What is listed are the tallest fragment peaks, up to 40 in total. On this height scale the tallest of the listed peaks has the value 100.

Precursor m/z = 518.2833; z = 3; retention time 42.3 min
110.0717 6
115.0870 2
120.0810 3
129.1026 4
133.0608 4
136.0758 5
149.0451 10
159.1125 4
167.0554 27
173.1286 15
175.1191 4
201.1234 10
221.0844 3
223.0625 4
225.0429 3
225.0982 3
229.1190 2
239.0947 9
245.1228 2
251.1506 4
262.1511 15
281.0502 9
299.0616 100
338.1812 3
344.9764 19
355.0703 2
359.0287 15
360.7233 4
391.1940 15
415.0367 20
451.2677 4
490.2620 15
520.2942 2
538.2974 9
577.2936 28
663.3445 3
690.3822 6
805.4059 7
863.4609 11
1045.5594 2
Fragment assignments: 110.0717 is imm H; 173.1286 is a2; 175.1191 is y1; 201.1234 is b2; 245.1228 is y2-NH3; 262.1511 is y2; 338.1812 is internal-LHS; 391.1940 is y3; 451.2677 is b4; 490.2620 is y4; 538.2974 is b5; 577.2936 is y5; 690.3822 is y6; 805.4059 is y7; 863.4609 is b8; 1045.5594 is b10-H2O
Peptide candidates:
1) SLLHSPIDLSVESR 0.99
Calculated mass: 1551.8257 Da; Error: +1.5 ppm; Matched intensity: 37%; Bonds covered: 10 of 13; Neutral mass: 1551.828 Da; Specificity: one end was not made by the enzyme

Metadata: The proteins underwent trypsin digestion. Fragment spectra were generated by HCD and measured on Q Exactive.